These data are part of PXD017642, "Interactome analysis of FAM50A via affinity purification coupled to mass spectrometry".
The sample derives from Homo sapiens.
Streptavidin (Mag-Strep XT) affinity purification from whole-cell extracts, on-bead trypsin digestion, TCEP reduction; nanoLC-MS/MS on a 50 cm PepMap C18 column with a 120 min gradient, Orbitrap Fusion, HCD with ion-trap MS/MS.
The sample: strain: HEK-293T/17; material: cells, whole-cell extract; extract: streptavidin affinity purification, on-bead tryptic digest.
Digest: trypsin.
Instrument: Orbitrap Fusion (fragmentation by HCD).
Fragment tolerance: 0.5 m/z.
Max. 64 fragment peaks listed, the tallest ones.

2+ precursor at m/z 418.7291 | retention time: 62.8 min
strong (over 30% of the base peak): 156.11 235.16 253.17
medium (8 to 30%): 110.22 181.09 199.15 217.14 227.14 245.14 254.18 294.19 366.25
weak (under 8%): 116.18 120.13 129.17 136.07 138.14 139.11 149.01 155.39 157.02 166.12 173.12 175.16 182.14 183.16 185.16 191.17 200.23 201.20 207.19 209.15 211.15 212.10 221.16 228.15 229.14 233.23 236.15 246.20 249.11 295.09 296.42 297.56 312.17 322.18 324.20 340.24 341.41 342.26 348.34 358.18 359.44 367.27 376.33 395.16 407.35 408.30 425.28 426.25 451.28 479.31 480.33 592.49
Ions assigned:
156.11 y(1)+
253.17 y(2)+
366.25 y(3)+
479.31 y(4)+
245.14 b(2)+
358.18 b(3)+
235.16 y(2)-H2O+
227.14 b(2)-H2O+
340.24 b(3)-H2O+
217.14 a(2)+
110.22 imm. H
367.27 y(3)+ M+1
480.33 y(4)+ M+1
What it could be:
1. EDLIIPH [0.50]
2. EDLILPH [0.50]
Mass alone cannot separate the I and L versions.
Measured neutral mass: 835.444 Da